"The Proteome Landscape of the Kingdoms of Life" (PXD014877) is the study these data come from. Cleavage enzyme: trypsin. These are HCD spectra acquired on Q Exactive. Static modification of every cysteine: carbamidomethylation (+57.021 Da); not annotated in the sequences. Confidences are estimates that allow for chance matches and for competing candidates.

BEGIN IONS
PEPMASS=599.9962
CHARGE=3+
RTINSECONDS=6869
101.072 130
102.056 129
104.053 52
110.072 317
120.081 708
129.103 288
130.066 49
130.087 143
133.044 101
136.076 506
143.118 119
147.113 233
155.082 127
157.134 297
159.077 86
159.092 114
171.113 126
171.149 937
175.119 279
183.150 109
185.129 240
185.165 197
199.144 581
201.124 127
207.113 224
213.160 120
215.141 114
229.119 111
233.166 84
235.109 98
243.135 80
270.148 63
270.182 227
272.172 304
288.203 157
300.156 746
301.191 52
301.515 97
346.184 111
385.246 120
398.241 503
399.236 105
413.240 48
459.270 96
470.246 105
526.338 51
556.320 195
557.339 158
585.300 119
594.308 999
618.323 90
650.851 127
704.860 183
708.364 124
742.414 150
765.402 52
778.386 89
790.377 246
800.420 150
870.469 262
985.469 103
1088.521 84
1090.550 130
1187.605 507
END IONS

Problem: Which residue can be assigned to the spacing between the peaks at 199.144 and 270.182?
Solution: The peaks are 71.038 apart, matching alanine (A) with residue mass 71.037.

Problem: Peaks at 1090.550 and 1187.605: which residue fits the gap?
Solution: The step is 97.055; proline (P) has residue mass 97.053 and matches it.

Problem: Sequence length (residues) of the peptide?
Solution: A total of 18 residues.

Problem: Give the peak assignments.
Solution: 594.31: y12++, 171.15: a2+, 300.16: int(ALD), 199.14: b2+, 1187.61: y12+, 136.08: Y immonium, 398.24: y4+, 157.13: int(AL-CO), 129.10: y1-H2O+, 870.47: y9+, 185.13: int(AL), 147.11: y1+, 270.18: b3+, 742.41: y7+, 800.42: y16++, 130.09: y1-NH3+, 1090.55: y11+, 102.06: E immonium, 201.12: int(LD-CO), 650.85: y13++, 155.08: int(PG), 171.11: int(VA), 708.36: y14++, 585.30: y12-H2O++, 143.12: int(VA-CO), 229.12: int(LD), 159.08: int(AS), 301.19: y3+, 526.34: y5+, 413.24: int(ALDL)

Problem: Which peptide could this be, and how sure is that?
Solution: VVALDLPGYGASEKPPGK
Posterior probability: 0.99